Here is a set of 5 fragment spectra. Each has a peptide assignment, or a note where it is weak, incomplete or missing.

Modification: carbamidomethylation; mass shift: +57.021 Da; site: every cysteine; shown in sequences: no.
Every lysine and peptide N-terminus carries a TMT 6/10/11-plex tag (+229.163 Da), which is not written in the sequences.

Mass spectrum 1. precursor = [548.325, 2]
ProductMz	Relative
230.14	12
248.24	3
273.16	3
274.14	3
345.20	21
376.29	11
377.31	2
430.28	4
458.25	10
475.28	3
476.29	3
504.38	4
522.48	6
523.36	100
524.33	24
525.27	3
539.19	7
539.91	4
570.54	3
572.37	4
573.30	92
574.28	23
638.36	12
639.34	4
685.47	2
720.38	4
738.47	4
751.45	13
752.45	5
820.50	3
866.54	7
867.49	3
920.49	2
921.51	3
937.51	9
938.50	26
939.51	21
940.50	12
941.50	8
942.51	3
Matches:
1) DLNIHVR 99%
Explained intensity: 24%
Bonds covered: 6 of 6
Identified fragments:
524.33 y4
345.20 b1
751.45 y6
638.36 y5
376.29 y6^2
458.25 b2
752.45 y6 isotope
572.37 b3
430.28 a2
639.34 y5 isotope
274.14 y2
921.51 b6
525.27 y4 isotope
685.47 b4

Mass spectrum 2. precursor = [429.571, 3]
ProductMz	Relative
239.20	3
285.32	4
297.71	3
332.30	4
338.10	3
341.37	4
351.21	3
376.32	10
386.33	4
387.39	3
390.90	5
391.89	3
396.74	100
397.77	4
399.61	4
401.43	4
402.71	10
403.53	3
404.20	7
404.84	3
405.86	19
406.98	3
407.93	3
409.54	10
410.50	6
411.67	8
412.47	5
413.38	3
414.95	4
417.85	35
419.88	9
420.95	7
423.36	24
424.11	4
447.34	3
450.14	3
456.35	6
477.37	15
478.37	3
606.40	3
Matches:
1) STSTSSMK 98%
Explained intensity: 8%
Bonds covered: 2 of 7
Identified fragments:
477.37 a3 or y7-NH3^2
376.32 y1
606.40 b4

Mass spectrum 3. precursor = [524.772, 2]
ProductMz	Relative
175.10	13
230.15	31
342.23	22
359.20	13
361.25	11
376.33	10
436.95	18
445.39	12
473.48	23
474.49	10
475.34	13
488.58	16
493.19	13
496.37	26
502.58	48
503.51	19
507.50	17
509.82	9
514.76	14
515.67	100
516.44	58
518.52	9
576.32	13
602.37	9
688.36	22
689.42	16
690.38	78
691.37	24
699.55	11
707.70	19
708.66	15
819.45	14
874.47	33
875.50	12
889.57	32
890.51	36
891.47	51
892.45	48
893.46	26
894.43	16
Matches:
1) MNTNPSR 55%
Identified fragments:
515.67 p-H2O^2
690.38 b4
874.47 b6
691.37 b4 isotope
473.48 y4
342.23 y3-NH3
688.36 y6
475.34 b2
576.32 b3
359.20 y3
175.10 y1
875.50 b6 isotope
361.25 b1
474.49 y4 isotope

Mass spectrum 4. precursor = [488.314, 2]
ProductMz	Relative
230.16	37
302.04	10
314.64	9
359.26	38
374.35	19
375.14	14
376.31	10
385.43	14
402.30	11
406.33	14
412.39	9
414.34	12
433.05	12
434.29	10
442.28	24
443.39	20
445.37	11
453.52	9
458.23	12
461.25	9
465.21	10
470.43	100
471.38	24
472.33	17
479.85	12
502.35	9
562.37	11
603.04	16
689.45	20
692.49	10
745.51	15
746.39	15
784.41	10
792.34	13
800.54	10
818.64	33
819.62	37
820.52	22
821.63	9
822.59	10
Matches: none found

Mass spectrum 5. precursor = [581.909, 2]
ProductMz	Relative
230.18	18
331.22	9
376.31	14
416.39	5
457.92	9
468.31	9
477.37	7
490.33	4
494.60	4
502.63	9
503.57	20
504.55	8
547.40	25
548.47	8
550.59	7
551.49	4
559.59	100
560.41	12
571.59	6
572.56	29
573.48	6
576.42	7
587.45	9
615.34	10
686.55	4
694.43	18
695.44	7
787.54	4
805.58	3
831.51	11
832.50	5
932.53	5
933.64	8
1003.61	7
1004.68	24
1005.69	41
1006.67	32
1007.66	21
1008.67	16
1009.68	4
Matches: not identified

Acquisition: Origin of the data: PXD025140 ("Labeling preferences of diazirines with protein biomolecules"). The origin of the sample is Homo sapiens. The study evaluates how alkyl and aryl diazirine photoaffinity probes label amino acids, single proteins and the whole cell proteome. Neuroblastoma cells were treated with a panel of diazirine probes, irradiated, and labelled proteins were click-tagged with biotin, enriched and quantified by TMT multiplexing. Probe-treated SK-N-SH cells UV-irradiated, lysed, biotin-tagged, streptavidin-enriched, on-bead trypsin digestion, TMT labelling, fractionation; nanoLC C18 (PepMap, 120 min gradient), Orbitrap Fusion HCD data-dependent MS/MS. Protease: trypsin. Instrument: Orbitrap Fusion, CID. Expect fragment mass errors of up to 0.5 m/z.